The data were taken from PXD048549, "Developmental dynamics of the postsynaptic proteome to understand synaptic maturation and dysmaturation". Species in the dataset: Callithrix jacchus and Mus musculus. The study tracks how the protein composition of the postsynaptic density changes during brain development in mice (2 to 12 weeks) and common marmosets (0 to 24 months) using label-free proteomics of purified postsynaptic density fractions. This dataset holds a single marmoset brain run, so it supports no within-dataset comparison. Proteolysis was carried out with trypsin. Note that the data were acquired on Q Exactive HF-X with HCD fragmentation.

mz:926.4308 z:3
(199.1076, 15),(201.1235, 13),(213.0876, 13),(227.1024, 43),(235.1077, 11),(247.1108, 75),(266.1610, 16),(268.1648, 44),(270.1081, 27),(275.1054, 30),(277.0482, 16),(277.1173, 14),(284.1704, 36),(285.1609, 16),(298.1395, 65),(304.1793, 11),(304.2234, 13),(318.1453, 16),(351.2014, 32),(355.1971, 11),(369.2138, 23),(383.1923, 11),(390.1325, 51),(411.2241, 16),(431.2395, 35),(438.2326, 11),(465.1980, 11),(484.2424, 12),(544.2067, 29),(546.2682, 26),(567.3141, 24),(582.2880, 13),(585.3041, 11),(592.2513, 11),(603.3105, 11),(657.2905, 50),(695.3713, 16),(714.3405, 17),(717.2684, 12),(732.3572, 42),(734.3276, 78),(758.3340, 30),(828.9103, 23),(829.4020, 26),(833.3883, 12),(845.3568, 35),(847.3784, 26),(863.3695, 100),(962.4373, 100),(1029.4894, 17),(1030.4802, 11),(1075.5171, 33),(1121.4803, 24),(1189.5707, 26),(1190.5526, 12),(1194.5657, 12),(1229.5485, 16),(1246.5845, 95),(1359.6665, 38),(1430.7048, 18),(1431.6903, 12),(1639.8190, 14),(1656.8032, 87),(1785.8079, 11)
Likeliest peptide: IC(cm)DPGLTSFEPEALGNLVEGMDFHK
Posterior probability: 99%
Next best: none
PTMs: carboxymethylation on C2
Molecular formula: C122H185N29O41S2
Theoretical neutral mass: 2776.2724 Da
Cleavages seen: 17 of 24
Assignments: {"199.1076": "EP-CO internal", "213.0876": "DP internal", "227.1024": "EP internal", "235.1077": "SF internal", "247.1108": "a2", "266.1610": "y2-H2O", "268.1648": "PGL internal", "270.1081": "DPG internal", "275.1054": "b2", "277.0482": "C(cm)D internal", "277.1173": "FE internal", "284.1704": "y2", "298.1395": "PEA internal", "369.2138": "PGLT internal", "383.1923": "DPGL internal", "390.1325": "b3", "411.2241": "PEAL internal", "431.2395": "y3", "465.1980": "TSFE internal", "544.2067": "b5", "546.2682": "y4", "582.2880": "PEALGN internal", "603.3105": "PGLTSF internal", "657.2905": "b6", "734.3276": "y6", "758.3340": "b7", "828.9103": "y15^2+", "863.3695": "y7", "962.4373": "y8", "1075.5171": "y9", "1121.4803": "b10", "1189.5707": "y10", "1229.5485": "y11-NH3", "1246.5845": "y11", "1359.6665": "y12", "1430.7048": "y13", "1656.8032": "y15"}